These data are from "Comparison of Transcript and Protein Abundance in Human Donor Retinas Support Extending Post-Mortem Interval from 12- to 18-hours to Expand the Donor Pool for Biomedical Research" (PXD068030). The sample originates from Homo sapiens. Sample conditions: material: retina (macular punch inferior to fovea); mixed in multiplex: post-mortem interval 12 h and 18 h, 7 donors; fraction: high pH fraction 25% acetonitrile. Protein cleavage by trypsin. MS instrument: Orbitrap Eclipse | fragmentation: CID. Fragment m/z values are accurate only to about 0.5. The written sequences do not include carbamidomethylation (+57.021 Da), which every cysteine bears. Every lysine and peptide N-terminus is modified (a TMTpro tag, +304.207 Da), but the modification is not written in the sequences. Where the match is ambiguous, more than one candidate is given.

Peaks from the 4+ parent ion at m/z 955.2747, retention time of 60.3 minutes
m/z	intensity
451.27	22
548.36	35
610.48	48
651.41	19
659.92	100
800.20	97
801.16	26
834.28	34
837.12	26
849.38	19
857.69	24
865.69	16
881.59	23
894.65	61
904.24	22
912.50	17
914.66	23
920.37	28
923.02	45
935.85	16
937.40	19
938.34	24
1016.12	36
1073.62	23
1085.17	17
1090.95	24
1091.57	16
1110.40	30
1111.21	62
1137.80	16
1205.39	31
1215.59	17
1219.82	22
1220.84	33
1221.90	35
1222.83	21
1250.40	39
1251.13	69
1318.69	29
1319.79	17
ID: QKPQEVPQEN[+0.9840]GMEDPSISFSKPK (confident)
Formula: C144[13C]28H277N33[15N]8O52S | Theoretical neutral mass: 3817.0714 Da | Bond coverage: 10 of 22 | Taxon: Homo sapiens | Observed mass: 3817.070 Da | Order not fixed by the main ion series: Q1-K2, P3-E5, P7-E9, M12-E13, P15-K21
Fragment matches: {"451.27": "y1", "548.36": "y2", "800.20": "y9²⁺", "857.69": "y10²⁺", "1016.12": "y13²⁺", "1251.13": "y17²⁺", "834.28": "y17³⁺", "865.69": "b2", "1219.82": "b5", "610.48": "b5²⁺", "1318.69": "b6", "659.92": "b6²⁺", "837.12": "b9²⁺", "894.65": "b10²⁺", "923.02": "b11²⁺", "1110.40": "b14²⁺", "1073.62": "y14²⁺ or b4-NH3", "1090.95": "b21³⁺ or b4", "1319.79": "b6 13C"}